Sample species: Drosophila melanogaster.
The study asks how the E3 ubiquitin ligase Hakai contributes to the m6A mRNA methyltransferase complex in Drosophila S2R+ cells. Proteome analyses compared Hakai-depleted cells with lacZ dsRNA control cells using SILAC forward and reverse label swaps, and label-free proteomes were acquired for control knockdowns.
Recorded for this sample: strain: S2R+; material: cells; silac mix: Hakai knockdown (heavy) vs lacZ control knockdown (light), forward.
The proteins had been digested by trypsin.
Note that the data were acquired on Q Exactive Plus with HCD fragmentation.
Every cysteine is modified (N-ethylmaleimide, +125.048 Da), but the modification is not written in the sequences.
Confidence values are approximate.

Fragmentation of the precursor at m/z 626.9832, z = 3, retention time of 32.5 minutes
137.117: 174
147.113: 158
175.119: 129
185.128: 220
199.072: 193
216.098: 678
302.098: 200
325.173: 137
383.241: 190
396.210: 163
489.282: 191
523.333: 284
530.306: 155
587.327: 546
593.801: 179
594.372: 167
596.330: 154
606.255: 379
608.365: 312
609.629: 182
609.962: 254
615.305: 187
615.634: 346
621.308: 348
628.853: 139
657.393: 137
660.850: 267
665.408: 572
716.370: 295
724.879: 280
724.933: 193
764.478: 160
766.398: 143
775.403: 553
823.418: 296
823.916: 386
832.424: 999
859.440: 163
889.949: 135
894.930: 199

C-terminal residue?
Residue: lysine (K).

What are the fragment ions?
y1 (147.113), b2-17 (199.072), b2 (216.098), y3 (383.241), y8(2+) (489.282), y10-18(2+) (587.327), y10(2+) (596.330), prec-17(3+) (621.308), y11(2+) (660.850), y12-17(2+) (716.370), y12(2+) (724.879), y13-18(2+) (766.398), y13(2+) (775.403), y14-18(2+) (823.418), y14-17(2+) (823.916), y14(2+) (832.424)

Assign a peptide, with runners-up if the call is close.
TNNTQEVDHTIKDHVK
Reliability: 99%

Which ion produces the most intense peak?
At m/z 832.424 the ion is y14(2+), which denotes the last 14 residues (NTQEVDHTIKDHVK), charge 2+.

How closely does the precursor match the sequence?
Expected m/z 626.9817; deviation +2.5 ppm.